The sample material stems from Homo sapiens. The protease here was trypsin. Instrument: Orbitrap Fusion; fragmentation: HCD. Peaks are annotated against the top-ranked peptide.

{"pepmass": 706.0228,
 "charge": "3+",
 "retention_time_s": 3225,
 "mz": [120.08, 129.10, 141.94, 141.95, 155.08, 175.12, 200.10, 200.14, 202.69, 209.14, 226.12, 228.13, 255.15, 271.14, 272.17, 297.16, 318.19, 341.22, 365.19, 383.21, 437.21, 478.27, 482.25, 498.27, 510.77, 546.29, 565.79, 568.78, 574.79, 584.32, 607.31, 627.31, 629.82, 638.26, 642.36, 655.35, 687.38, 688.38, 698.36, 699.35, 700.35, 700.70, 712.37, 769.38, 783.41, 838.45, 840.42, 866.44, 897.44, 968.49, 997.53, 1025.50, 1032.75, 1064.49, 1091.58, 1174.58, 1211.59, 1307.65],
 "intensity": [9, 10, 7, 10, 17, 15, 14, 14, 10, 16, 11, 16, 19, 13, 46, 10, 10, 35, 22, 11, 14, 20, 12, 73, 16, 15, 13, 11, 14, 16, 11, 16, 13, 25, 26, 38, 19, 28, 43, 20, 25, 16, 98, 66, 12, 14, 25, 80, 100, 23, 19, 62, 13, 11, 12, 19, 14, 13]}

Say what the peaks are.
155.08: int. GP; 175.12: y1; 200.10: int. AAG; 226.12: int. AGP; 255.15: y2-NH3; 272.17: y2; 297.16: int. AAGP; 383.21: y3-H2O; 437.21: int. PGPGAG; 482.25: b11^2+; 498.27: y4; 510.77: b12^2+; 546.29: b13^2+; 565.79: b14-H2O^2+; 568.78: y13-NH3^2+; 574.79: b14^2+; 584.32: b6; 627.31: y5; 629.82: b16-H2O^2+; 655.35: b7; 698.36: y6; 700.35: precursor-NH3^3+; 712.37: b8; 769.38: y7; 838.45: a10; 840.42: y8; 866.44: b10; 897.44: y9; 968.49: y10; 1025.50: y11; 1307.65: y15

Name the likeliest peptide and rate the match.
LRGDAAAGPGPGAGAGAAAEPEPR (confident)

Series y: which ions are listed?
y1, y2, y4, y5, y6, y7, y8, y9, y10, y11 and y15.